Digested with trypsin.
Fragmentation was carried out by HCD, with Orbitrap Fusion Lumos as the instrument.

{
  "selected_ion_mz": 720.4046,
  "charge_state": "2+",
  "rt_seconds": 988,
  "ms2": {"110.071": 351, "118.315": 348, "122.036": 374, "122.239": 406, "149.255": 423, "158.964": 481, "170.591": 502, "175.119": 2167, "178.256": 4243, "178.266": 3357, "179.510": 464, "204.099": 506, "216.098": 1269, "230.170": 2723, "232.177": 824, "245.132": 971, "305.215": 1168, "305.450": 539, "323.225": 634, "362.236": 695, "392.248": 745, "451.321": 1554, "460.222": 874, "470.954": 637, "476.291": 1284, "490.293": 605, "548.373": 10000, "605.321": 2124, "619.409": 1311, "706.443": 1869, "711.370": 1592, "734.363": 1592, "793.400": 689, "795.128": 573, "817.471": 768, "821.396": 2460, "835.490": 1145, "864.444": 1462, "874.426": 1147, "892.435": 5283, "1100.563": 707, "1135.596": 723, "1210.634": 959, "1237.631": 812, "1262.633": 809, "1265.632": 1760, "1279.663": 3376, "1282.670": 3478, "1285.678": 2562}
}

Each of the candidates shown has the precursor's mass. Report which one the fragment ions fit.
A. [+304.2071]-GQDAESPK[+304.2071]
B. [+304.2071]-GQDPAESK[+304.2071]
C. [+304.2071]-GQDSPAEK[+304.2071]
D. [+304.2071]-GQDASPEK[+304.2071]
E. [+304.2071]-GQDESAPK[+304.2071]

It's E: [+304.2071]-GQDESAPK[+304.2071]. Matched fragment ions of the b and y series: 7 for A, 5 for B, 5 for C, 5 for D and 11 for E.

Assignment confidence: 0.99
Ion assignments:
| m/z | ion |
|---|---|
| 451.321 | y1 +K[+304.2071] |
| 548.373 | y2 +P |
| 619.409 | y3 +A |
| 706.443 | y4 +S |
| 835.490 | y5 +E |
| 362.236 | b1 +[+304.2071]-G |
| 490.293 | b2 +Q |
| 605.321 | b3 +D |
| 734.363 | b4 +E |
| 821.396 | b5 +S |
| 892.435 | b6 +A |
| 817.471 | y5-18 |
| 874.426 | b6-18 |
| 793.400 | a5 |
| 864.444 | a6 |
| 305.215 | cleaved tag |